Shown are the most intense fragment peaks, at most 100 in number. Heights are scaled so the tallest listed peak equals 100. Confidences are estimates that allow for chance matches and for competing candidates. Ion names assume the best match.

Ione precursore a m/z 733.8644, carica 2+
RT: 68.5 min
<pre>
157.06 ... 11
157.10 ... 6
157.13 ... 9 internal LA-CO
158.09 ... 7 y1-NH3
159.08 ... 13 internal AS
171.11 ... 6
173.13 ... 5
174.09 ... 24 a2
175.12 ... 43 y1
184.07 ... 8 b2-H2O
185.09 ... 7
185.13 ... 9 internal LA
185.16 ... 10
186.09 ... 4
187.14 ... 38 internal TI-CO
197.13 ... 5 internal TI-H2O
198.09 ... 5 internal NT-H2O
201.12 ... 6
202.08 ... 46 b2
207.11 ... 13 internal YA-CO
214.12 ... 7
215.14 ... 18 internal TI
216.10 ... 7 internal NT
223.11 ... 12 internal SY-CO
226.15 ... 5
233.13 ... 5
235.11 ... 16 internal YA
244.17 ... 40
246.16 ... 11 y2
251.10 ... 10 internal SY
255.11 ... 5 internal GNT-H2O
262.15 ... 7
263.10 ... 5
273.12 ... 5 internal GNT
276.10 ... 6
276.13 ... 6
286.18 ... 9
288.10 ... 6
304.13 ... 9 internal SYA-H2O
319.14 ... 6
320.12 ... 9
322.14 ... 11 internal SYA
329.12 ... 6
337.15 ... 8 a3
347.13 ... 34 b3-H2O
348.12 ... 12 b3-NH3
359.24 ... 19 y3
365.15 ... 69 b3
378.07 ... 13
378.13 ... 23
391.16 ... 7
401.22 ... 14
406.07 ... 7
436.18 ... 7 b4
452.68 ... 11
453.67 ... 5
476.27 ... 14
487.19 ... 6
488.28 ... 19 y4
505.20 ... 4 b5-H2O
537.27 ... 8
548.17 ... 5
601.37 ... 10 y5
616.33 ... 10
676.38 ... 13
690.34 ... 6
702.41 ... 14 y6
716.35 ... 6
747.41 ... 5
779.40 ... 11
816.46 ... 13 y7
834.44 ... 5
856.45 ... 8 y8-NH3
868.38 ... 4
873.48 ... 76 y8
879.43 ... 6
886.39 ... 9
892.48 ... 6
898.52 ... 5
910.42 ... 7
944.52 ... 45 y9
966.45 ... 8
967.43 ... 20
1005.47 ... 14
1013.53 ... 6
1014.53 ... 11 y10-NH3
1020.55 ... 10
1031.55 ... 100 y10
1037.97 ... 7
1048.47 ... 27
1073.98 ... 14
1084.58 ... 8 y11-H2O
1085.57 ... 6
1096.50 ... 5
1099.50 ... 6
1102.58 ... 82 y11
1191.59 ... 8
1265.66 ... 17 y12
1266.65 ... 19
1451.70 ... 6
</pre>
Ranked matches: {"NSYASAGNTIELAR": "high, 99%"}
PTMs: none; Theoretical neutral mass: 1465.7161 Da; Matched intensity: 62%; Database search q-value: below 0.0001; Source protein: Alanine dehydrogenase (ald, Q5LX18); Protein positions: 217-230

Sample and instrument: The study's record names Alteromonas macleodii and Ruegeria pomeroyi DSS-3. Conditions of this sample: strain: DSS-3; material: cells; medium: acetate. Digested with trypsin. Mass spectrometer: Orbitrap Fusion.